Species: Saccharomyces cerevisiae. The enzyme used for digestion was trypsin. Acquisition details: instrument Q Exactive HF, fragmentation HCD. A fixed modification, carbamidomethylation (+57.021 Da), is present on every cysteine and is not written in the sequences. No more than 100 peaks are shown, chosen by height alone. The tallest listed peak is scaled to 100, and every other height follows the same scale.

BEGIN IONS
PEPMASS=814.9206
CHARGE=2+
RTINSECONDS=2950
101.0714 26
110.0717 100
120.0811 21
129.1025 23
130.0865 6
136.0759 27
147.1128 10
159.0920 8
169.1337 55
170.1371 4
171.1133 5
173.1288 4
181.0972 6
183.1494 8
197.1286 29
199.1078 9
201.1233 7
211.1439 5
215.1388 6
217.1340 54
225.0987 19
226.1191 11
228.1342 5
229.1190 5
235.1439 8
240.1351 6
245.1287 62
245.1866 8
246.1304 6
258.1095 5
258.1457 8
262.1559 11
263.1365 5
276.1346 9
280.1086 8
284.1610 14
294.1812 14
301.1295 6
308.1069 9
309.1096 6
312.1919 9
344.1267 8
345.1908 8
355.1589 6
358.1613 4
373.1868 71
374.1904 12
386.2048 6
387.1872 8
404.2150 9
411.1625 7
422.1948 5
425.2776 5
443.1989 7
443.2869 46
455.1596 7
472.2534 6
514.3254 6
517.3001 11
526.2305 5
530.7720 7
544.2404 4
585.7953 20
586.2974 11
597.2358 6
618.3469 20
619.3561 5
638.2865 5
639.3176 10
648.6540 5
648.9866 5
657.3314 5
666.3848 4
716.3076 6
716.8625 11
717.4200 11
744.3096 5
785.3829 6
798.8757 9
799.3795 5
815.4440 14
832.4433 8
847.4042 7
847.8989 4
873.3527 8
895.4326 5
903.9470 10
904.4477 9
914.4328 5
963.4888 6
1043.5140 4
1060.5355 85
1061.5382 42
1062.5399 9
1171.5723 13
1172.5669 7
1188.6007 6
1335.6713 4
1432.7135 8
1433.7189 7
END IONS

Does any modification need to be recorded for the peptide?
The answer is no.

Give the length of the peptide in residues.
Residues: 14.

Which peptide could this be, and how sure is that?
1. PVPFQPMDVTLQEK (99%)

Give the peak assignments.
147.1128: y1
404.2150: y3
517.3001: y4
618.3469: y5
717.4200: y6
832.4433: y7
963.4888: y8
1060.5355: y9
530.7720: y9 2+
1188.6007: y10
1335.6713: y11
1432.7135: y12
716.8625: y12 2+
197.1286: b2
294.1812: b3
129.1025: y1-H2O
130.0865: y1-NH3
258.1457: y2-H2O
386.2048: y3-H2O
387.1872: y3-NH3
1043.5140: y9-NH3
1171.5723: y10-NH3
585.7953: y10-H2O 2+
169.1337: a2
344.1267: int PMD
373.1868: int PFQ
443.1989: int PMDV
472.2534: int VPFQ
657.3314: int PMDVTL
716.3076: int PFQPMD
101.0714: imm Q
120.0811: imm F
170.1371: a2 isotope
374.1904: int PFQ isotope
586.2974: y10-H2O 2+ isotope
619.3561: y5 isotope
1061.5382: y9 isotope
1062.5399: y9 2nd isotope
1172.5669: y10-NH3 isotope
1433.7189: y12 isotope

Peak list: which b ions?
b2 and b3.

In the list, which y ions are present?
y1, y3, y4, y5, y6, y7, y8, y9, y10, y11 and y12.